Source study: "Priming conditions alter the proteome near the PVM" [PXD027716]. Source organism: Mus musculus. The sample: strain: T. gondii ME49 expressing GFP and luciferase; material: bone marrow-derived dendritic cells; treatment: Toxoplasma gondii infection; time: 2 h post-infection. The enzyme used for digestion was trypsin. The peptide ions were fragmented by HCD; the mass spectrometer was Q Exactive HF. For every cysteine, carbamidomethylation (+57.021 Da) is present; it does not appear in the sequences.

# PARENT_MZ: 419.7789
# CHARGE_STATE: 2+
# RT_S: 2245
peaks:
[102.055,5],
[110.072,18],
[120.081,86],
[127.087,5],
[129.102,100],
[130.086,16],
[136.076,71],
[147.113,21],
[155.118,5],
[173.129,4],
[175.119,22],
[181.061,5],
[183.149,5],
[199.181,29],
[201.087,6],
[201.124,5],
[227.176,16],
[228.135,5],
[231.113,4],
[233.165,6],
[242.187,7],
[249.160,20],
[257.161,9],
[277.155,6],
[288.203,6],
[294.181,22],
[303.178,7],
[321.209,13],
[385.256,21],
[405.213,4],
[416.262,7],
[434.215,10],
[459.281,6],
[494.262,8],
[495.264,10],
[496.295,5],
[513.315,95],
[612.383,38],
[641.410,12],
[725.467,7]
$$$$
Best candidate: LLVQPIR, secure
Modifications: none
Calculated monoisotopic mass: 837.5436 Da
Precursor mass error: -0.4 ppm
Intensity explained: 33%
Backbone bonds with an ion: 6 of 6
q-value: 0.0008
From protein: WD repeat-containing protein 81 (Wdr81, Q5ND34)
Protein positions: 606-612
Order not shown by the fragments: none
Ions assigned: 175.119 (y1), 288.203 (y2), 385.256 (y3), 513.315 (y4), 257.161 (y4^2+), 612.383 (y5), 725.467 (y6), 227.176 (b2), 199.181 (a2)